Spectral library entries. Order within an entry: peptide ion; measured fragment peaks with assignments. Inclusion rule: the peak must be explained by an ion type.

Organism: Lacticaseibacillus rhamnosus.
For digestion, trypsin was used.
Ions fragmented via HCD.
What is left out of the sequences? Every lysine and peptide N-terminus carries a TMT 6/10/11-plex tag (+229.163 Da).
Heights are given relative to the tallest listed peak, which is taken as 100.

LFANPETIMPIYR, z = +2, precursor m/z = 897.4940
175.12 20 y1
230.17 92 cleaved tag
315.26 37 a1
321.16 20 y2-NH3
343.25 100 b1
490.32 36 b2
533.36 15 a3
548.32 21 y4
561.36 34 b3
675.40 63 b4
679.36 17 y5
888.99 24 prec-NH3²⁺
893.49 29 y7
984.53 13 b7-H2O
1002.54 15 b7
1115.63 26 b8
1119.58 64 y9
1233.63 24 y10
1304.66 34 y11
1451.73 51 y12
Assignment confidence: very strong, 99%

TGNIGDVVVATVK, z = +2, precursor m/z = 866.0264
230.17 100 cleaved tag
331.22 24 b1
376.28 71 y1
388.24 8 b2
474.29 9 a3
475.34 19 y2
502.28 30 b3
576.39 28 y3
587.37 29 a4
615.37 26 b4
647.43 45 y4
746.50 35 y5
787.41 86 b6
845.57 24 y6
857.02 50 prec-H2O²⁺
857.52 67 prec-NH3²⁺
886.48 32 b7
944.64 45 y7
985.55 47 b8
1084.62 33 b9
1116.68 51 y9
1155.66 30 b10
1238.70 10 b11-H2O
1256.71 14 b11
1355.78 14 b12
1400.84 15 y12
Assignment confidence: very strong, 99%

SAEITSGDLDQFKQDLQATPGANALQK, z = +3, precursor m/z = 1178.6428
230.17 44 cleaved tag
317.20 13 b1
376.28 22 y1
388.24 11 b2
504.33 25 y2
517.28 24 b3
564.83 11 y9²⁺
617.42 12 y3
630.37 27 b4
731.41 9 b5
802.50 14 y5
926.00 21 b13²⁺
930.55 11 y7
990.03 10 b14²⁺
990.50 31 b8
1027.61 100 y8
1047.54 65 b15²⁺
1104.08 17 b16²⁺
1128.66 23 y9
1158.66 20 y17²⁺
1168.11 23 b17²⁺
1168.61 39 b17²⁺ M+1
1172.64 10 prec-H2O³⁺
1172.97 73 prec-NH3³⁺
1199.70 20 y10
1203.64 32 b18²⁺
1218.60 21 b10
1245.15 12 b19-H2O²⁺
1245.65 26 b19-NH3²⁺
1254.16 28 b19²⁺
1440.83 18 y12
1609.34 11 y26²⁺
Assignment confidence: very strong, 99%

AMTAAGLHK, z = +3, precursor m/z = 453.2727
110.07 79 imm(H)
230.17 43 cleaved tag
257.17 100 y2²⁺
301.21 7 b1
376.28 81 y1
432.25 10 b2
447.27 11 prec-H2O³⁺
513.33 62 y2
533.29 20 b3
604.33 43 b4
675.37 26 b5
683.44 6 y4
732.39 79 b6
817.48 14 a7
845.47 24 b7
Assignment confidence: very strong, 99%